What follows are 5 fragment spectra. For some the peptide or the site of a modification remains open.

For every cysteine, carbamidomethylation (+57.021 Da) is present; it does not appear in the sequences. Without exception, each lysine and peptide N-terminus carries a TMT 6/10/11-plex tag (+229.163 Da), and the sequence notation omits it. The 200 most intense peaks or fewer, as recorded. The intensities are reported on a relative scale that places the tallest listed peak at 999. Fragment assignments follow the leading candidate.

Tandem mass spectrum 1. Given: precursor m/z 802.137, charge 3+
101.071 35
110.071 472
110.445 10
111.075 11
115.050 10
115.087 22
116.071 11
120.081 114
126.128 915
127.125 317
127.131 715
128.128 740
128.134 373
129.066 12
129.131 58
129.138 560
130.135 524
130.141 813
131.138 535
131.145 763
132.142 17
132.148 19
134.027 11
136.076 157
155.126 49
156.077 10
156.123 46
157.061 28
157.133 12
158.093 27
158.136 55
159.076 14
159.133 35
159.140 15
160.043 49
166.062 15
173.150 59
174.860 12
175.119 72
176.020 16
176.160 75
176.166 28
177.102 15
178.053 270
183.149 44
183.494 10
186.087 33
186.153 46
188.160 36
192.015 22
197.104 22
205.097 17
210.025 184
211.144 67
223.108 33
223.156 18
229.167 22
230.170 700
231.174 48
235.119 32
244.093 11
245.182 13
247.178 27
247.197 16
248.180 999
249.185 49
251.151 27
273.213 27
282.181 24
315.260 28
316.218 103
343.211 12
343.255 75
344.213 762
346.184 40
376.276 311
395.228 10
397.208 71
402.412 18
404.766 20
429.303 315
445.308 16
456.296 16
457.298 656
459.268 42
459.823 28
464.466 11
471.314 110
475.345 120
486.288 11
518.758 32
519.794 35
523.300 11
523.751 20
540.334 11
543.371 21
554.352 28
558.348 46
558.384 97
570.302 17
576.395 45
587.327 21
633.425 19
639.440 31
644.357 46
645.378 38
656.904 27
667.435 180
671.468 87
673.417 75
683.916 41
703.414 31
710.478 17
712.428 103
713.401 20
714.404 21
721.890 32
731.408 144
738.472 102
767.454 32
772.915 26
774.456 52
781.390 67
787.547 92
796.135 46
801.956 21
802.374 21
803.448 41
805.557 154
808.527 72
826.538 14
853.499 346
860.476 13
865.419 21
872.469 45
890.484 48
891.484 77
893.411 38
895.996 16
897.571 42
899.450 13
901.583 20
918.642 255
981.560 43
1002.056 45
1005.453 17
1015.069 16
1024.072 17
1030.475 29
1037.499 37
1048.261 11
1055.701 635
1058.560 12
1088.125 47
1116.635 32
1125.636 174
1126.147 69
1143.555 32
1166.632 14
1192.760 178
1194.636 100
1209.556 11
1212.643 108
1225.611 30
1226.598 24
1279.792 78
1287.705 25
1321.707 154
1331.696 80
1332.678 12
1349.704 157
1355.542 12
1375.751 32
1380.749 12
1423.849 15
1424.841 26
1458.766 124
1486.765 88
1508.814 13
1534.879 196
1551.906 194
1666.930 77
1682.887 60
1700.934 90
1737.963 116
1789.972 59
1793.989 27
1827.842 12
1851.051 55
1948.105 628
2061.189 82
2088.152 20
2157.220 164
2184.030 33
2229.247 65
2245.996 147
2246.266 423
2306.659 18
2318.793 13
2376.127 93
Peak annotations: 175.119: y1 | 1194.636: y10 | 1551.906: y11 | 1737.963: y13 | 1851.051: y14 | 1948.105: y15 | 2061.189: y16 | 344.213: b1 | 457.298: b2 | 554.352: b3 | 667.435: b4 | 853.499: b6 | 158.093: y1-NH3 | 1534.879: y11-NH3 | 767.454: y11-H2O^2 | 860.476: y13-H2O^2 | 1192.760: b7-H2O | 1423.849: b9-NH3 | 712.428: b9-NH3^2 | 316.218: a1 | 429.303: a2 | 639.440: a4 | 796.135: parent-H2O^3 | 397.208: PLGE internal | 120.081: Imm-F | 230.170: cleaved tag | 126.128: reporter | 127.125: reporter | 127.131: reporter | 128.128: reporter | 128.134: reporter | 129.131: reporter | 129.138: reporter | 130.135: reporter | 130.141: reporter | 131.138: reporter | 131.145: reporter | 132.142: reporter iso1 | 132.148: reporter iso1 | 231.174: cleaved tag iso1
Interpretation: NIPLGEKVMLDIVAMFR, 0.85
Modified residues: only the fixed ones
Formula: C104[13C]8H188N24[15N]2O27S2
Cleavages seen: 7 of 16
Protein: Protein S100-A7-like 2 (S100A7L2, Q5SY68)
Residues: 2-18
Residues whose order the peaks leave open: G5-E6, V8-F16

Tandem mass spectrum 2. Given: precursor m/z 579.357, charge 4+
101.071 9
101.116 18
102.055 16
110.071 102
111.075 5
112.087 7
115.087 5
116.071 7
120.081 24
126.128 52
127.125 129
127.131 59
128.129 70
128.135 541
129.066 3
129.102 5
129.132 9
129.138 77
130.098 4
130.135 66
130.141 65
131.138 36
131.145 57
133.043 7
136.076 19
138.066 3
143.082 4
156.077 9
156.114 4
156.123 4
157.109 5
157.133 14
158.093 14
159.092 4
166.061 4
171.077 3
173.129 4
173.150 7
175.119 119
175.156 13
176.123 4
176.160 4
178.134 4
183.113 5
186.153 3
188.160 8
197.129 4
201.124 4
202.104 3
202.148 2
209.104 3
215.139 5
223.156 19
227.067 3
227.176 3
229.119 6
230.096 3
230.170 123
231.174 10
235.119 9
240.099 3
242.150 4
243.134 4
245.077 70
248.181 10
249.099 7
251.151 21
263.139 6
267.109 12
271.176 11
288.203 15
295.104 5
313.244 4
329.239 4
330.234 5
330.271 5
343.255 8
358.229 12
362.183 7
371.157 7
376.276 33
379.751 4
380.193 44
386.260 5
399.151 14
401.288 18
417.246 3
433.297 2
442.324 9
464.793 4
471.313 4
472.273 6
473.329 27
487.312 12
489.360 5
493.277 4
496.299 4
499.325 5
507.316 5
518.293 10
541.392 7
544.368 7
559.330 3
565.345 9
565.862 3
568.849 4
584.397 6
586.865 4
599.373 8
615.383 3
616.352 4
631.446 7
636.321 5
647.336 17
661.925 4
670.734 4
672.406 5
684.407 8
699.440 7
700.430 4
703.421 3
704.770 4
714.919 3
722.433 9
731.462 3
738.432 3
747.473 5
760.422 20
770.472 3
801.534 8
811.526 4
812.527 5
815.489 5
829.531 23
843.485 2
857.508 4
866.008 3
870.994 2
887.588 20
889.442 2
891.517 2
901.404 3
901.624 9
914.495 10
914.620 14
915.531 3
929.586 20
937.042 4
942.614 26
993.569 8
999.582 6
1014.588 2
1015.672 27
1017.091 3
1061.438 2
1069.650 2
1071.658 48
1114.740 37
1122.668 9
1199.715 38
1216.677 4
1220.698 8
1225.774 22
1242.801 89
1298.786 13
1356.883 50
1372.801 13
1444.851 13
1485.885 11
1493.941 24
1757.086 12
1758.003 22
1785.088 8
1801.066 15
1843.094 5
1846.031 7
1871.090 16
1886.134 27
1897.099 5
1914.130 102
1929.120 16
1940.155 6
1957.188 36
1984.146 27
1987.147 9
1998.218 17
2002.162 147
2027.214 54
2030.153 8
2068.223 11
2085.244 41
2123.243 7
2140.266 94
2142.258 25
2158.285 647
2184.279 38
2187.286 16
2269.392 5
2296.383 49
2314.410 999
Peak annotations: 175.119: y1 | 288.203: y2 | 401.288: y3 | 887.588: y5 | 1372.801: y9 | 1485.885: y10 | 1957.188: y12 | 358.229: b1 | 472.273: b2 | 829.531: b3 | 942.614: b4 | 1071.658: b5 | 1199.715: b6 | 1298.786: b7 | 1785.088: b9 | 1914.130: b10 | 2027.214: b11 | 157.109: y1-H2O | 158.093: y1-NH3 | 271.176: y2-NH3 | 1940.155: y12-NH3 | 811.526: b3-H2O | 1897.099: b10-NH3 | 330.234: a1 | 801.534: a3 | 914.620: a4 | 1757.086: a9 | 1886.134: a10 | 2314.410: parent | 101.071: Imm-Q | 102.055: Imm-E | 112.087: Imm-R-NH3 | 230.170: cleaved tag | 126.128: reporter | 127.125: reporter | 127.131: reporter | 128.129: reporter | 128.135: reporter | 129.132: reporter | 129.138: reporter | 130.135: reporter | 130.141: reporter | 131.138: reporter | 131.145: reporter | 176.123: y1 iso1 | 231.174: cleaved tag iso1
Interpretation: QNKLEQVEKELLR, 0.99
Modified residues: only the fixed ones
Formula: C94[13C]12H183N24[15N]3O29
Cleavages seen: 12 of 12
Protein: ATP synthase peripheral stalk subunit OSCP, mitochondrial (ATP5PO, P48047)
Residues: 52-64
Residues whose order the peaks leave open: none

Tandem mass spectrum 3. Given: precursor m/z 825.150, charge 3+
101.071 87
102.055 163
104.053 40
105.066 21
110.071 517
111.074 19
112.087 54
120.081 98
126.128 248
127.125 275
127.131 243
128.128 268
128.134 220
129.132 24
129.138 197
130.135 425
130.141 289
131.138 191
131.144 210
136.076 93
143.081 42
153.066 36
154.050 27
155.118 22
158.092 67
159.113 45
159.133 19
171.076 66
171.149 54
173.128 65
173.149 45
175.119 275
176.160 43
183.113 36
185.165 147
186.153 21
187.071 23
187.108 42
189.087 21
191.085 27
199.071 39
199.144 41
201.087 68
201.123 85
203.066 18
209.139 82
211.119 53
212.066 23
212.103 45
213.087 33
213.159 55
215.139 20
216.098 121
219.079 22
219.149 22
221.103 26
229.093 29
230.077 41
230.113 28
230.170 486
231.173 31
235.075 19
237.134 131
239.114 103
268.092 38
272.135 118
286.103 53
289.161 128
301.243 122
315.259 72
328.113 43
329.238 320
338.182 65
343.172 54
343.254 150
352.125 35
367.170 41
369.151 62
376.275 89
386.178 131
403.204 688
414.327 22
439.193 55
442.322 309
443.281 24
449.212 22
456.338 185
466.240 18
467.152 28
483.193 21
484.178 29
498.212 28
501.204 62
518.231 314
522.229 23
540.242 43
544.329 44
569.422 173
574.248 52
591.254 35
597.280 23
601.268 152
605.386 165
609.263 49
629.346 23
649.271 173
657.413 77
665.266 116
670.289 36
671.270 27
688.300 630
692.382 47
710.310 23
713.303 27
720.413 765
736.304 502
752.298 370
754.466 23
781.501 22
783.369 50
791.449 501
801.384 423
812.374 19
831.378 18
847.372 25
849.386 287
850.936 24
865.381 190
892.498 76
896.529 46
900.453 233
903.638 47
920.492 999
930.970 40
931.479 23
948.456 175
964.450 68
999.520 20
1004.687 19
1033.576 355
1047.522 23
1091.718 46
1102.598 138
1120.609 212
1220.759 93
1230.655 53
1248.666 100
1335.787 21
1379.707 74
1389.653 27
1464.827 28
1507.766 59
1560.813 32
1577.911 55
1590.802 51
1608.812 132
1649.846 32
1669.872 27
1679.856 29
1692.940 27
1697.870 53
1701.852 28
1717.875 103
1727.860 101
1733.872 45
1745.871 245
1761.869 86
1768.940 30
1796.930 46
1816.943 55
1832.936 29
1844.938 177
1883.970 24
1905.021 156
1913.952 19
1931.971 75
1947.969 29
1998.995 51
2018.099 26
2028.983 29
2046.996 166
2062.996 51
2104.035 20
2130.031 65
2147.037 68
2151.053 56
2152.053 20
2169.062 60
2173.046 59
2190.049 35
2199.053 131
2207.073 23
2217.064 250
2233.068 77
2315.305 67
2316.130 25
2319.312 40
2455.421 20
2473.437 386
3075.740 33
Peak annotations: none made
Interpretation: no peptide assigned

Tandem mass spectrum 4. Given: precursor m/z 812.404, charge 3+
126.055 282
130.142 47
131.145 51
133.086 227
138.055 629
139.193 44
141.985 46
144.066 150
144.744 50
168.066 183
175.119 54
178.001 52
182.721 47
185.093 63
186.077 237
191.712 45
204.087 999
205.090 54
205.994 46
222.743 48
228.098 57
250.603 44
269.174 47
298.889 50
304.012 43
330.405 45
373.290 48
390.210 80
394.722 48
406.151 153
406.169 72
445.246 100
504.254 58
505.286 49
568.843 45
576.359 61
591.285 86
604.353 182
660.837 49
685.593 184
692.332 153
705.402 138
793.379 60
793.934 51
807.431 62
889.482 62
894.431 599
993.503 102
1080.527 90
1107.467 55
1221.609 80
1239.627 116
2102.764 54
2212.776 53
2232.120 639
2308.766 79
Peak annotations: none made
Interpretation: none found

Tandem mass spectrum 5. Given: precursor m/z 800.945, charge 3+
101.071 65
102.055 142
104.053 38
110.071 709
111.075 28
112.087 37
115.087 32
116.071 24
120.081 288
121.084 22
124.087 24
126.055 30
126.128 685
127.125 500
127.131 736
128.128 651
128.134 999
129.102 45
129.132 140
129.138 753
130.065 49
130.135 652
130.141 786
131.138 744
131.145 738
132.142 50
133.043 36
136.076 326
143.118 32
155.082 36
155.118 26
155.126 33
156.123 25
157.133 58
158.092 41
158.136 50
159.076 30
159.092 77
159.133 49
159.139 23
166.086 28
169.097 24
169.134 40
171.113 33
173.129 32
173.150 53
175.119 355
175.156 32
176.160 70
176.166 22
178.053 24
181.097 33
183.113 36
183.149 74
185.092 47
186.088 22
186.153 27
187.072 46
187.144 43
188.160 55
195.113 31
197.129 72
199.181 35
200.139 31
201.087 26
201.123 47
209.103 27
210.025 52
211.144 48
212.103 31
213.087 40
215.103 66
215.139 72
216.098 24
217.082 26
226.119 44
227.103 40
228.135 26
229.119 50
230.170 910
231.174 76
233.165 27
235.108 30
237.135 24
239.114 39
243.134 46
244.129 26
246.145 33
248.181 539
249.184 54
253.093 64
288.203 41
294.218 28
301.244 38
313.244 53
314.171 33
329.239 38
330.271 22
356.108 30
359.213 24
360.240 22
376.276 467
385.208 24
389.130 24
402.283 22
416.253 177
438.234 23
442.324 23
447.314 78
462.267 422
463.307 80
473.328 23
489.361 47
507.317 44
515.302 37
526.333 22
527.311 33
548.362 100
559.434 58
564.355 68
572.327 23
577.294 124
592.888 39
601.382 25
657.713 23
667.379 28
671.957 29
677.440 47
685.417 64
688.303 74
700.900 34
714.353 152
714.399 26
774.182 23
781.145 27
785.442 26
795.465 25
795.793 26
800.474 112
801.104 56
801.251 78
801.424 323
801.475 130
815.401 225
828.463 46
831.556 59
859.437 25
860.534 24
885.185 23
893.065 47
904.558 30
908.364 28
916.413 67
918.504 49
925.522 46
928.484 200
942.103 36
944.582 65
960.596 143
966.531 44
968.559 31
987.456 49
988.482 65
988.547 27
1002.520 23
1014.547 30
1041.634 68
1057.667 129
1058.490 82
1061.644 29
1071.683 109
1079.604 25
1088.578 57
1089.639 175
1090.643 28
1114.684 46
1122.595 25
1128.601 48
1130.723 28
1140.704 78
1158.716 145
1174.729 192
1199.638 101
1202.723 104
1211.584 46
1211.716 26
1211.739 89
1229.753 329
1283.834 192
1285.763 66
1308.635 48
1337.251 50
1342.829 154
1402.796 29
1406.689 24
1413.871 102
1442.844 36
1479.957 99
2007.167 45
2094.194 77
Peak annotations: none made
Interpretation: unidentified

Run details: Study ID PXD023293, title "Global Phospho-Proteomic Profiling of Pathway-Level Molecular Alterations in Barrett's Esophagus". The biological material was derived from Homo sapiens. Proteolysis was carried out with trypsin. MS instrument: Q Exactive HF-X. Fragment m/z values are singly charged equivalents where a charge could be assigned, and as recorded otherwise.